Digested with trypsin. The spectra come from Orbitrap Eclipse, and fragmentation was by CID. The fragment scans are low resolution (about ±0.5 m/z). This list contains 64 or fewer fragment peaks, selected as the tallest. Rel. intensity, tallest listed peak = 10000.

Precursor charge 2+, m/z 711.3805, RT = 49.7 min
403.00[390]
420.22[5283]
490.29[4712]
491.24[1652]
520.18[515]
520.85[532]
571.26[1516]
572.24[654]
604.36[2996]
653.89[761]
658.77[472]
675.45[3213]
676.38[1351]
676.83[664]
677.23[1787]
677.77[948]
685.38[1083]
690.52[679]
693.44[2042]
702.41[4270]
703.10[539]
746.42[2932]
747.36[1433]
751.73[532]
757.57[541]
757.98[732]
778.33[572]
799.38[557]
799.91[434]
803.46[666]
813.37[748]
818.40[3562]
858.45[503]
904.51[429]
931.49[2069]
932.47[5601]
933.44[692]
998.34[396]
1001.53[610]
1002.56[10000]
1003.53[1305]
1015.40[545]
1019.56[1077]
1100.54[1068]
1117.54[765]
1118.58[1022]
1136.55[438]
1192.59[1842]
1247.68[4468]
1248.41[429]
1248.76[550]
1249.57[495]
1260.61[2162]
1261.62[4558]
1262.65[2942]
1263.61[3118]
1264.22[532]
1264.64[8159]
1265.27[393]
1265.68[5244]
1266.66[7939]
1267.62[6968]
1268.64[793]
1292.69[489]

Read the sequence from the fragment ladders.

With a charge of 2+, the precursor at m/z 711.3805 amounts to 1420.746 Da as a neutral molecule.

Beginning at water plus a proton (19.018), read the y ions from the C-terminus:
y? 490.29: +471.27 = residues not identified by this step
y? 747.36: +257.07 = a gap consistent with A + W, or C(+57.02) + P, or E + Q, or R + T
y? 818.40: +71.04 = A
y? 931.49: +113.09 = L/I
y? 1002.56: +71.07 = A
MH+ - last y ion: 419.19 = D with the terminal +304.21

b ions: N-terminus first, starting mass one proton (1.007):
b1 420.22: +419.21 = D with the terminal +304.21
b2 491.24: +71.02 = A
b3 604.36: +113.12 = L/I
b4 675.45: +71.09 = A
b5 746.42: +70.97 = A
b6 803.46: +57.04 = G
b7 932.47: +129.01 = E
b8 1019.56: +87.09 = S
b9 1118.58: +99.02 = V
b10 1247.68: +129.10 = E
What remains between the final b ion and the whole peptide (MH+, less water)? 156.06 = R

Spectrum assigned to [TMTpro]-DALAAGESVER (calc. 1420.748 Da). Caveat: nothing in these steps tells L from I.

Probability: 0.99
Peak annotations: y4 490.29, y7 747.36, y8 818.40, y9 931.49, y10 1002.56, b1 420.22, b2 491.24, b3 604.36, b4 675.45, b5 746.42, b6 803.46, b7 932.47, b8 1019.56, b9 1118.58, b10 1247.68, b8-H2O 1001.53, b9-H2O 1100.54, a7 904.51, precursor-H2O++ 702.41, b7 isotope 933.44, y10 isotope 1003.53